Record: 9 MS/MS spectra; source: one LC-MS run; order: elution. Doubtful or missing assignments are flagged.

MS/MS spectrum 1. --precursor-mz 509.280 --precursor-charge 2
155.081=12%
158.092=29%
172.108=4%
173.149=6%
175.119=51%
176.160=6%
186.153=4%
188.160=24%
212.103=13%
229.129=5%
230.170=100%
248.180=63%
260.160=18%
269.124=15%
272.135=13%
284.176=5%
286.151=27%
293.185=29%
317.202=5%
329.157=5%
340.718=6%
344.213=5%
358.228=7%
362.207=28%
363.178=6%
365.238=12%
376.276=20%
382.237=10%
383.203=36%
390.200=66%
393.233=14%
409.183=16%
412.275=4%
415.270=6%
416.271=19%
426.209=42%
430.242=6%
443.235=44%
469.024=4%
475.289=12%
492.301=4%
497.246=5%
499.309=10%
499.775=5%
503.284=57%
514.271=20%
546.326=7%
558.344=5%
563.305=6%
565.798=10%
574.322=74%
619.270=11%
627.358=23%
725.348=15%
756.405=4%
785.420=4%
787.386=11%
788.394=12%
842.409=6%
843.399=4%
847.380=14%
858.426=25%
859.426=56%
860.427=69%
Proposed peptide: (tmt)-C(cam)LAPGGGR as its M+1 isotope
Estimated probability: 98%
Mods: a TMT 6/10/11-plex tag on the N-terminus and carbamidomethylation on C1; Chemical formula: C39[13C]4H74N13[15N]O12S; Matched intensity: 49%; Observed mass: 1016.545 Da (M+1 peak)
Explained peaks:
155.081=12% unknown
158.092=29% y1-NH3
172.108=4% unknown
173.149=6% unknown
175.119=51% y1
176.160=6% unknown
186.153=4% unknown
188.160=24% unknown
212.103=13% internal-PGG
229.129=5% unknown
230.170=100% intact tag
248.180=63% unknown
260.160=18% unknown
269.124=15% internal-PGGG
272.135=13% y3-NH3
284.176=5% unknown
286.151=27% unknown
293.185=29% unknown
317.202=5% unknown
329.157=5% y4-NH3
340.718=6% unknown
344.213=5% unknown
358.228=7% unknown
362.207=28% a1
363.178=6% unknown
365.238=12% unknown
376.276=20% unknown
382.237=10% unknown
383.203=36% unknown
390.200=66% b1
393.233=14% unknown
409.183=16% unknown
412.275=4% unknown
415.270=6% unknown
416.271=19% unknown
426.209=42% y5-NH3
430.242=6% unknown
443.235=44% y5
469.024=4% unknown
475.289=12% a2
492.301=4% unknown
497.246=5% y6-NH3
499.309=10% unknown
499.775=5% precursor-H2O^2
503.284=57% b2
514.271=20% y6
546.326=7% a3
558.344=5% unknown
563.305=6% unknown
565.798=10% unknown
574.322=74% b3
619.270=11% unknown
627.358=23% y7
725.348=15% unknown
756.405=4% unknown
785.420=4% b6
787.386=11% unknown
788.394=12% unknown
842.409=6% unknown
843.399=4% unknown
847.380=14% unknown
858.426=25% unknown
859.426=56% unknown
860.427=69% unknown

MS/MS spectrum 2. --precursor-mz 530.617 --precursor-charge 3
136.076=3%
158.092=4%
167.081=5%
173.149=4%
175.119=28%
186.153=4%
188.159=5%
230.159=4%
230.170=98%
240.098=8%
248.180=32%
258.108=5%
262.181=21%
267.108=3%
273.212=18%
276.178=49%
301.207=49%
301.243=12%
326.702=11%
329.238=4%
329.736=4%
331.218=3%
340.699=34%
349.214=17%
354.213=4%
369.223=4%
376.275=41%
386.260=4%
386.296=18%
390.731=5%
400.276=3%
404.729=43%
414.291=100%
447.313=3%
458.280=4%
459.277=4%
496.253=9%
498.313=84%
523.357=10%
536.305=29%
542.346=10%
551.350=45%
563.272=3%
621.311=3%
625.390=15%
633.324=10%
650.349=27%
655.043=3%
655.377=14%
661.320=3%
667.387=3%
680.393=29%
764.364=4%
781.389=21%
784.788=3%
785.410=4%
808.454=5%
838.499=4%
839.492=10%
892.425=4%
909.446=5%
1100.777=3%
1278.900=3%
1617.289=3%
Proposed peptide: (tmt)-AIHEQMNC(cam)K(tmt) as its M+1 isotope
Estimated probability: 99%
Mods: a TMT 6/10/11-plex tag on the N-terminus, carbamidomethylation on C8 and a TMT 6/10/11-plex tag on K9; Chemical formula: C61[13C]8H115N17[15N]2O19S2; Matched intensity: 64%; Observed mass: 1588.829 Da (M+1 peak)
Explained peaks:
136.076=3% unknown
158.092=4% unknown
167.081=5% unknown
173.149=4% unknown
175.119=28% unknown
186.153=4% unknown
188.159=5% unknown
230.159=4% unknown
230.170=98% intact tag
240.098=8% internal-EQ-H2O
248.180=32% unknown
258.108=5% internal-EQ
262.181=21% unknown
267.108=3% internal-HE
273.212=18% a1
276.178=49% b3^2
301.207=49% b1
301.243=12% unknown
326.702=11% unknown
329.238=4% unknown
329.736=4% unknown
331.218=3% unknown
340.699=34% b4^2
349.214=17% unknown
354.213=4% unknown
369.223=4% unknown
376.275=41% y1
386.260=4% unknown
386.296=18% a2
390.731=5% unknown
400.276=3% unknown
404.729=43% b5^2
414.291=100% b2
447.313=3% unknown
458.280=4% unknown
459.277=4% unknown
496.253=9% unknown
498.313=84% unknown
523.357=10% a3
536.305=29% y2
542.346=10% unknown
551.350=45% b3
563.272=3% unknown
621.311=3% unknown
625.390=15% unknown
633.324=10% y3-NH3
650.349=27% y3
655.043=3% unknown
655.377=14% unknown
661.320=3% unknown
667.387=3% unknown
680.393=29% b4
764.364=4% y4-NH3
781.389=21% y4
784.788=3% unknown
785.410=4% unknown
808.454=5% b5
838.499=4% unknown
839.492=10% unknown
892.425=4% y5-NH3
909.446=5% y5
1100.777=3% unknown
1278.900=3% unknown
1617.289=3% unknown

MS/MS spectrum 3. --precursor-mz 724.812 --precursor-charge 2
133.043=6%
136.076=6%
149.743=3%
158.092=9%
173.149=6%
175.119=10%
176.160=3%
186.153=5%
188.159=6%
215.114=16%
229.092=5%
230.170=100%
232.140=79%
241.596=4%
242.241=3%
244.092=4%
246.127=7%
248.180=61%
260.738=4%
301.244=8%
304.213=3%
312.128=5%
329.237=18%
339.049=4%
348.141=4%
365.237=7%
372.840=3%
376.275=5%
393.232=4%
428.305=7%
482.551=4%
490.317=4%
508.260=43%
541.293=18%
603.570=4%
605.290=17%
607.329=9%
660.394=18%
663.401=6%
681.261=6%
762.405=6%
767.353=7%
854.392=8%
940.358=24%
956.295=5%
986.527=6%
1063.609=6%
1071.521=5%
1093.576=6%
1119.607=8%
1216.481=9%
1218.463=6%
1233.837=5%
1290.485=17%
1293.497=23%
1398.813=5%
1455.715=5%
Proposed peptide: (tmt)-YDVC(cam)SC(cam)SDGR as its M+1 isotope
Estimated probability: 99%
Mods: a TMT 6/10/11-plex tag on the N-terminus, carbamidomethylation on C4 and carbamidomethylation on C6; Chemical formula: C54[13C]4H91N16[15N]O22S2; Matched intensity: 50%; Observed mass: 1447.609 Da (M+1 peak)
Explained peaks:
133.043=6% immonium C(cam)
136.076=6% immonium Y
149.743=3% unknown
158.092=9% y1-NH3
173.149=6% unknown
175.119=10% y1
176.160=3% unknown
186.153=5% unknown
188.159=6% unknown
215.114=16% y2-NH3
229.092=5% unknown
230.170=100% intact tag
232.140=79% y2
241.596=4% unknown
242.241=3% unknown
244.092=4% unknown
246.127=7% unknown
248.180=61% unknown
260.738=4% unknown
301.244=8% unknown
304.213=3% unknown
312.128=5% unknown
329.237=18% unknown
339.049=4% unknown
348.141=4% unknown
365.237=7% a1
372.840=3% unknown
376.275=5% unknown
393.232=4% b1
428.305=7% unknown
482.551=4% unknown
490.317=4% unknown
508.260=43% b2
541.293=18% unknown
603.570=4% unknown
605.290=17% unknown
607.329=9% b3
660.394=18% unknown
663.401=6% unknown
681.261=6% y6
762.405=6% unknown
767.353=7% b4
854.392=8% b5
940.358=24% y8
956.295=5% unknown
986.527=6% unknown
1063.609=6% unknown
1071.521=5% unknown
1093.576=6% unknown
1119.607=8% unknown
1216.481=9% b8
1218.463=6% unknown
1233.837=5% unknown
1290.485=17% unknown
1293.497=23% unknown
1398.813=5% unknown
1455.715=5% unknown

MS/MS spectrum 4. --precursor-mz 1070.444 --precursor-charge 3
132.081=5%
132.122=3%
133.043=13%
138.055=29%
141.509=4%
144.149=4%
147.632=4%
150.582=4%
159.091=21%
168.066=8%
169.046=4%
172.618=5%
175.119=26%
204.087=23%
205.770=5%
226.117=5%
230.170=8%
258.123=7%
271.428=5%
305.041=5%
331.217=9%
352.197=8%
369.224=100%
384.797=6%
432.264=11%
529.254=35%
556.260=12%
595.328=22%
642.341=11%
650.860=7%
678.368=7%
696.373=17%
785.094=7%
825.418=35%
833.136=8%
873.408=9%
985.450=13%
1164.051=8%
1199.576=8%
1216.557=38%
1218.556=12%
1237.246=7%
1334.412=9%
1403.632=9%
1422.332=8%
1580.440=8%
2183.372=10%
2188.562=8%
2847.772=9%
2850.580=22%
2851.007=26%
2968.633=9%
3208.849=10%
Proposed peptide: (tmt)-TTYTEC(cam)C(cam)C(cam)QDGEAWSQQC(cam)ALC(cam)PPR as its M+2 isotope
Estimated probability: 65%
Other contenders: (tmt)-TTYTEC(cam)C(cam)C(cam)Q(deam)DGEAWSQQC(cam)ALC(cam)PPR as its M+1 isotope, 25%
Observed mass: 3208.310 Da (M+2 peak)
Explained peaks for the leading candidate:
132.081=5% unknown
132.122=3% unknown
133.043=13% immonium C(cam)
138.055=29% unknown
141.509=4% unknown
144.149=4% unknown
147.632=4% unknown
150.582=4% unknown
159.091=21% immonium W
168.066=8% unknown
169.046=4% unknown
172.618=5% unknown
175.119=26% y1
204.087=23% unknown
205.770=5% unknown
226.117=5% unknown
230.170=8% intact tag
258.123=7% internal-AW
271.428=5% unknown
305.041=5% unknown
331.217=9% b1
352.197=8% y3-NH3
369.224=100% y3
384.797=6% unknown
432.264=11% b2
529.254=35% y4
556.260=12% unknown
595.328=22% b3
642.341=11% y5
650.860=7% unknown
678.368=7% b4-H2O
696.373=17% b4
785.094=7% unknown
825.418=35% b5
833.136=8% unknown
873.408=9% y7
985.450=13% b6
1164.051=8% unknown
1199.576=8% unknown
1216.557=38% y10
1218.556=12% unknown
1237.246=7% unknown
1334.412=9% unknown
1403.632=9% unknown
1422.332=8% unknown
1580.440=8% unknown
2183.372=10% unknown
2188.562=8% unknown
2847.772=9% unknown
2850.580=22% unknown
2851.007=26% unknown
2968.633=9% unknown
3208.849=10% unknown

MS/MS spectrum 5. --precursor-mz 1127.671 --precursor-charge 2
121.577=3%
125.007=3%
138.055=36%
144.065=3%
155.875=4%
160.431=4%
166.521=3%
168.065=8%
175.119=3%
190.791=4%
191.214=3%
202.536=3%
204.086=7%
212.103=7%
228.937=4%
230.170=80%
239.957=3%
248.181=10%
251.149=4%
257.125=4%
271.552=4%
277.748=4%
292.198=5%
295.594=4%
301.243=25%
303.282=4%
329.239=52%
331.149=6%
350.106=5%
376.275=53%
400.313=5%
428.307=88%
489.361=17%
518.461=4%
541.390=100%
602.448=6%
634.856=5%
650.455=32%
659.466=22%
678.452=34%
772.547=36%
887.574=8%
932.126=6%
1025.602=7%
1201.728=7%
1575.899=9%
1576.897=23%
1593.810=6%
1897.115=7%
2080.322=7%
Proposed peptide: (tmt)-VVLHPNYSQVDIGLIK(tmt) as its M+1 isotope
Estimated probability: 98%
Mods: a TMT 6/10/11-plex tag on the N-terminus and a TMT 6/10/11-plex tag on K16; Chemical formula: C99[13C]8H175N23[15N]2O27; Matched intensity: 77%; Observed mass: 2253.327 Da (M+1 peak)
Explained peaks:
121.577=3% unknown
125.007=3% unknown
138.055=36% unknown
144.065=3% unknown
155.875=4% unknown
160.431=4% unknown
166.521=3% unknown
168.065=8% unknown
175.119=3% unknown
190.791=4% unknown
191.214=3% unknown
202.536=3% unknown
204.086=7% unknown
212.103=7% internal-PN
228.937=4% unknown
230.170=80% intact tag
239.957=3% unknown
248.181=10% unknown
251.149=4% internal-LH
257.125=4% unknown
271.552=4% unknown
277.748=4% unknown
292.198=5% unknown
295.594=4% unknown
301.243=25% a1
303.282=4% unknown
329.239=52% b1
331.149=6% unknown
350.106=5% unknown
376.275=53% y1
400.313=5% a2
428.307=88% b2
489.361=17% y2
518.461=4% unknown
541.390=100% b3
602.448=6% y3
634.856=5% unknown
650.455=32% a4
659.466=22% y4
678.452=34% b4
772.547=36% y5
887.574=8% y6
932.126=6% unknown
1025.602=7% unknown
1201.728=7% y9
1575.899=9% y12
1576.897=23% y12 M+1
1593.810=6% unknown
1897.115=7% unknown
2080.322=7% unknown

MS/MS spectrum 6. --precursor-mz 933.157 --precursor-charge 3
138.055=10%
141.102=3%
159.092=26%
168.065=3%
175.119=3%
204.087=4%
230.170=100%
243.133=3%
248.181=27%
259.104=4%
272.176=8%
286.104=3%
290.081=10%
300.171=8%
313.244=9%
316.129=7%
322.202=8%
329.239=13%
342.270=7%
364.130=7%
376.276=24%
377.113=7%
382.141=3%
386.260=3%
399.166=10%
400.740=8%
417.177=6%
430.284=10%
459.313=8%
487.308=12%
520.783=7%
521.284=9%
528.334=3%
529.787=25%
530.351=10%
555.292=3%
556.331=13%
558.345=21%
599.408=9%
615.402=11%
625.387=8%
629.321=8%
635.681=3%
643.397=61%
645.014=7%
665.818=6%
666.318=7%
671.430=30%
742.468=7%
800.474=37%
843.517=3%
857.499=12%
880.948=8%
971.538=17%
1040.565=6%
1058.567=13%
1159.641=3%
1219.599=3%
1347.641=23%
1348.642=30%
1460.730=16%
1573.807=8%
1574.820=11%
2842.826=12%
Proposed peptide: (tmt)-VTQLEGNSC(cam)EILWETVPSM(ox)K(tmt) as its M+2 isotope
Estimated probability: 85%
Other contenders: (tmt)-VTQLEGNSC(cam)EILWETVP(ox)SMK(tmt) as its M+2 isotope, 5%
Mods: a TMT 6/10/11-plex tag on the N-terminus, carbamidomethylation on C9, oxidation on M19 and a TMT 6/10/11-plex tag on K20; Chemical formula: C116[13C]8H201N27[15N]2O39S2; Matched intensity: 64%; Observed mass: 2796.449 Da (M+2 peak)
Explained peaks for the leading candidate:
138.055=10% unknown
141.102=3% unknown
159.092=26% immonium W
168.065=3% unknown
175.119=3% unknown
204.087=4% unknown
230.170=100% intact tag
243.133=3% unknown
248.181=27% unknown
259.104=4% internal-GNS
272.176=8% unknown
286.104=3% unknown
290.081=10% unknown
300.171=8% unknown
313.244=9% unknown
316.129=7% unknown
322.202=8% unknown
329.239=13% b1
342.270=7% unknown
364.130=7% unknown
376.276=24% y1
377.113=7% internal-SC(cam)E
382.141=3% unknown
386.260=3% unknown
399.166=10% internal-WET-H2O
400.740=8% unknown
417.177=6% internal-WET
430.284=10% b2
459.313=8% y2-CH4SO
487.308=12% unknown
520.783=7% unknown
521.284=9% unknown
528.334=3% unknown
529.787=25% unknown
530.351=10% a3
555.292=3% unknown
556.331=13% unknown
558.345=21% b3
599.408=9% unknown
615.402=11% unknown
625.387=8% unknown
629.321=8% unknown
635.681=3% unknown
643.397=61% y4-CH4SO
645.014=7% unknown
665.818=6% unknown
666.318=7% unknown
671.430=30% b4
742.468=7% y5-CH4SO
800.474=37% b5
843.517=3% y6-CH4SO
857.499=12% b6
880.948=8% unknown
971.538=17% b7
1040.565=6% b8-H2O
1058.567=13% b8
1159.641=3% unknown
1219.599=3% unknown
1347.641=23% b10
1348.642=30% b10 M+1
1460.730=16% b11
1573.807=8% b12
1574.820=11% b12 M+1
2842.826=12% unknown

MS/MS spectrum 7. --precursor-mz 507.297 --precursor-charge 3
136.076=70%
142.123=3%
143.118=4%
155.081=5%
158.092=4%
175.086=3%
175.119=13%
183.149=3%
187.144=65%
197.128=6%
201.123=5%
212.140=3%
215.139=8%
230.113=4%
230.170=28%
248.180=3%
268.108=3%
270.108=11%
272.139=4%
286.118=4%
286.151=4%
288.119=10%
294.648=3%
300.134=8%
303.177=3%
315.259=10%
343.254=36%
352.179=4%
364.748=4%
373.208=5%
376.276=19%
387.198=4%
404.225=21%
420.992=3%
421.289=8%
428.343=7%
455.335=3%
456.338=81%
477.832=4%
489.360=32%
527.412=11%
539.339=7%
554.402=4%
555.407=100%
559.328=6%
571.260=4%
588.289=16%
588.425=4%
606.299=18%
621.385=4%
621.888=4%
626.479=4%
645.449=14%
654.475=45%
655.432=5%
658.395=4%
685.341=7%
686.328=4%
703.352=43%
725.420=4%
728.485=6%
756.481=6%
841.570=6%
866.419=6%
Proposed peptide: (tmt)-LLVVYPW(ox)TQR
Estimated probability: 75%
Observed mass: 1518.869 Da
Explained peaks:
136.076=70% immonium Y
142.123=3% unknown
143.118=4% unknown
155.081=5% unknown
158.092=4% y1-NH3
175.086=3% unknown
175.119=13% y1
183.149=3% unknown
187.144=65% unknown
197.128=6% unknown
201.123=5% unknown
212.140=3% unknown
215.139=8% unknown
230.113=4% internal-TQ
230.170=28% intact tag
248.180=3% unknown
268.108=3% unknown
270.108=11% unknown
272.139=4% internal-PW(ox)-CO
286.118=4% unknown
286.151=4% y2-NH3
288.119=10% unknown
294.648=3% y4-H2O^2
300.134=8% internal-PW(ox)
303.177=3% y2
315.259=10% a1
343.254=36% b1
352.179=4% y5^2
364.748=4% unknown
373.208=5% unknown
376.276=19% unknown
387.198=4% y3-NH3
404.225=21% y3
420.992=3% unknown
421.289=8% unknown
428.343=7% a2
455.335=3% unknown
456.338=81% b2
477.832=4% unknown
489.360=32% unknown
527.412=11% a3
539.339=7% unknown
554.402=4% unknown
555.407=100% b3
559.328=6% unknown
571.260=4% unknown
588.289=16% y4-H2O
588.425=4% unknown
606.299=18% y4
621.385=4% unknown
621.888=4% unknown
626.479=4% a4
645.449=14% unknown
654.475=45% b4
655.432=5% unknown
658.395=4% unknown
685.341=7% y5-H2O
686.328=4% y5-NH3
703.352=43% y5
725.420=4% unknown
728.485=6% unknown
756.481=6% unknown
841.570=6% unknown
866.419=6% y6

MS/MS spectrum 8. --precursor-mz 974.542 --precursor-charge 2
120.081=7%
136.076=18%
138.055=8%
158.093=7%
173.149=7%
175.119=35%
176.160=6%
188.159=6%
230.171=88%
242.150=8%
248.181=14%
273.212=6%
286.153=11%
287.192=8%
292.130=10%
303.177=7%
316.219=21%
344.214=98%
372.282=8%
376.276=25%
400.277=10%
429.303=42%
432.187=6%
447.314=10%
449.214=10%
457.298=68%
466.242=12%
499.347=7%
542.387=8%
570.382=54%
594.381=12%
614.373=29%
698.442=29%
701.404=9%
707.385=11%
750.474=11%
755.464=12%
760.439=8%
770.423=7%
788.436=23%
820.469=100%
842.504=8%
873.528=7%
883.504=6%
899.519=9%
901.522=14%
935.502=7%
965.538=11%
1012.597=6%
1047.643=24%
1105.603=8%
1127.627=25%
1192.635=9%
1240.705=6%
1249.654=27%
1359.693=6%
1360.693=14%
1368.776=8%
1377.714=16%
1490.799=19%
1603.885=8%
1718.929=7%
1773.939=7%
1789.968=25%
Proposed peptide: (tmt)-NLLQGSGLDLGAIYQR as its M+1 isotope
Estimated probability: 90%
Mods: a TMT 6/10/11-plex tag on the N-terminus; Chemical formula: C83[13C]4H144N23[15N]O26; Matched intensity: 72%; Observed mass: 1947.069 Da (M+1 peak)
Explained peaks:
120.081=7% unknown
136.076=18% immonium Y
138.055=8% unknown
158.093=7% y1-NH3
173.149=7% unknown
175.119=35% y1
176.160=6% unknown
188.159=6% unknown
230.171=88% intact tag
242.150=8% internal-LQ
248.181=14% unknown
273.212=6% unknown
286.153=11% y2-NH3
287.192=8% unknown
292.130=10% internal-YQ
303.177=7% y2
316.219=21% a1
344.214=98% b1
372.282=8% unknown
376.276=25% unknown
400.277=10% unknown
429.303=42% a2
432.187=6% unknown
447.314=10% unknown
449.214=10% y3-NH3
457.298=68% b2
466.242=12% y3
499.347=7% unknown
542.387=8% a3
570.382=54% b3
594.381=12% unknown
614.373=29% unknown
698.442=29% b4
701.404=9% unknown
707.385=11% y6
750.474=11% unknown
755.464=12% b5
760.439=8% unknown
770.423=7% unknown
788.436=23% unknown
820.469=100% y7
842.504=8% unknown
873.528=7% unknown
883.504=6% unknown
899.519=9% b7
901.522=14% unknown
935.502=7% y8
965.538=11% precursor-NH3^2
1012.597=6% b8
1047.643=24% unknown
1105.603=8% y10
1127.627=25% b9
1192.635=9% y11
1240.705=6% b10
1249.654=27% y12
1359.693=6% y13-H2O
1360.693=14% y13-NH3
1368.776=8% b12
1377.714=16% y13
1490.799=19% y14
1603.885=8% y15
1718.929=7% unknown
1773.939=7% unknown
1789.968=25% unknown

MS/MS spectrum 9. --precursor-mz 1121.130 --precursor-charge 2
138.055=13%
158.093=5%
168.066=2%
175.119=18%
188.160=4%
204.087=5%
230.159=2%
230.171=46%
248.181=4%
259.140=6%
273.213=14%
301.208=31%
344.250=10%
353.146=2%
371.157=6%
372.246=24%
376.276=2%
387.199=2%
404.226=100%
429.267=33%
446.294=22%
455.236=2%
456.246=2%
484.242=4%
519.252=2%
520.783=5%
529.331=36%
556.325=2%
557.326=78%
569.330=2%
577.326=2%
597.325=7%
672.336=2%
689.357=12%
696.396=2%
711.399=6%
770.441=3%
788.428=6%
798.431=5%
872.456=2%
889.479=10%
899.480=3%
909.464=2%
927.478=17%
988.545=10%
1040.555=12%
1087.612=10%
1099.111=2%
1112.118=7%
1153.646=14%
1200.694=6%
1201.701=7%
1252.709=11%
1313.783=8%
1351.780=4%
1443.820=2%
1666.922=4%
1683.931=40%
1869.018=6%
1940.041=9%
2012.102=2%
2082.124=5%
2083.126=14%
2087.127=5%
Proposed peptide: (tmt)-AAGQPGSELLVVTVGLDGATR as its M+1 isotope
Estimated probability: 99%
Mods: a TMT 6/10/11-plex tag on the N-terminus; Chemical formula: C94[13C]4H167N26[15N]O32; Matched intensity: 85%; Observed mass: 2240.245 Da (M+1 peak)
Explained peaks:
138.055=13% unknown
158.093=5% y1-NH3
168.066=2% unknown
175.119=18% y1
188.160=4% unknown
204.087=5% unknown
230.159=2% unknown
230.171=46% intact tag
248.181=4% unknown
259.140=6% y2-NH3
273.213=14% a1
301.208=31% b1
344.250=10% a2
353.146=2% unknown
371.157=6% internal-PGSE
372.246=24% b2
376.276=2% unknown
387.199=2% y4-NH3
404.226=100% y4
429.267=33% b3
446.294=22% unknown
455.236=2% unknown
456.246=2% unknown
484.242=4% internal-PGSEL
519.252=2% y5
520.783=5% unknown
529.331=36% a4
556.325=2% unknown
557.326=78% b4
569.330=2% unknown
577.326=2% unknown
597.325=7% internal-PGSELL
672.336=2% y7-NH3
689.357=12% y7
696.396=2% unknown
711.399=6% b6
770.441=3% a7
788.428=6% y8
798.431=5% b7
872.456=2% y9-NH3
889.479=10% y9
899.480=3% a8
909.464=2% b8-H2O
927.478=17% b8
988.545=10% y10
1040.555=12% b9
1087.612=10% y11
1099.111=2% unknown
1112.118=7% precursor-NH3^2
1153.646=14% b10
1200.694=6% y12
1201.701=7% y12 M+1
1252.709=11% b11
1313.783=8% y13
1351.780=4% b12
1443.820=2% unknown
1666.922=4% unknown
1683.931=40% y17
1869.018=6% y19
1940.041=9% y20
2012.102=2% unknown
2082.124=5% unknown
2083.126=14% unknown
2087.127=5% unknown

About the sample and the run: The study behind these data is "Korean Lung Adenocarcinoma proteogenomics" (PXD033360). The sample analysed here came from Homo sapiens. Proteogenomic study of lung adenocarcinoma in never-smokers lacking EGFR and ALK alterations, integrating genome, transcriptome and TMT-based proteome and phosphoproteome of tumors and adjacent normal tissue. Tumors were classified into proliferation, immune, angiogenesis and metabolism subgroups with distinct outcomes. Each run is one high-pH fraction of a TMT 10-plex set mixing several patients' samples. Conditions of this sample: material: lung tissue; clinical group: never-smoker lung adenocarcinoma without EGFR or ALK alteration; extract: tryptic peptides, high-pH reversed-phase fraction, global proteome; fraction: 19. Proteins were digested with trypsin. MS/MS on Q Exactive, fragmentation by HCD.